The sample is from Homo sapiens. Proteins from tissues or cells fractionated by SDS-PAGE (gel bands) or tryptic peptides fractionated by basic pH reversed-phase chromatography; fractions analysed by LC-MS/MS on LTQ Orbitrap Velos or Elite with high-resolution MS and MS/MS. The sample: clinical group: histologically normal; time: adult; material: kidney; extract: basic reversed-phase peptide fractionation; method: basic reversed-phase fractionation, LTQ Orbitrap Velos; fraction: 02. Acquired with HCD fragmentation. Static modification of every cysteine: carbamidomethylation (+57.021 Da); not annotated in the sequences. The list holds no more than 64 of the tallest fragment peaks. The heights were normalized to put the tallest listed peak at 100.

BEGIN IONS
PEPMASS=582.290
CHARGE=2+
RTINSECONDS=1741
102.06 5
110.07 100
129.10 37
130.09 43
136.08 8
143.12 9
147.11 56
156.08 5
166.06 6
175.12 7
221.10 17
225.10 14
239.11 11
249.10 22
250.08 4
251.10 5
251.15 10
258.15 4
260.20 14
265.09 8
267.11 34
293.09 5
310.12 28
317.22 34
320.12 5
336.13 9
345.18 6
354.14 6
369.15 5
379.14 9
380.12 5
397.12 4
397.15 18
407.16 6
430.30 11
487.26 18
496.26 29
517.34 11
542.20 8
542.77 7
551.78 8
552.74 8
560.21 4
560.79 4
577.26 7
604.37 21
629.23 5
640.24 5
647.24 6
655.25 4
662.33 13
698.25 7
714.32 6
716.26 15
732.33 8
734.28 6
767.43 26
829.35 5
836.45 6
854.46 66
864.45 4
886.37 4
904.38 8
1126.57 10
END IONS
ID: [Carbamyl]-EHSYSSLGLK
Confidence in the match: 99%
Other possibilities: nothing close
Modified residues: carbamylation on the N-terminus
Calculated mass: 1162.5619 Da
Share of listed intensity explained: 71%
Cleavages seen: 9 of 9
Precursor neutral mass: 1162.565 Da
Stretches of unproven order: none
Ions assigned: 102.06 (immonium E) | 110.07 (immonium H) | 129.10 (y1-H2O) | 130.09 (y1-NH3) | 136.08 (immonium Y) | 147.11 (y1) | 225.10 (int. HS) | 251.10 (int. SY) | 258.15 (int. SLG) | 260.20 (y2) | 310.12 (b2) | 317.22 (y3) | 345.18 (int. SSLG) | 369.15 (a3) | 379.14 (b3-H2O) | 397.15 (b3) | 430.30 (y4) | 487.26 (y9-H2O++) | 496.26 (y9++) | 517.34 (y5) | 542.20 (b4-H2O) | 560.21 (b4) | 604.37 (y6) | 629.23 (b5-H2O) | 647.24 (b5) | 716.26 (b6-H2O) | 734.28 (b6) | 767.43 (y7) | 829.35 (b7-H2O) | 836.45 (y8-H2O) | 854.46 (y8) | 886.37 (b8-H2O) | 904.38 (b8)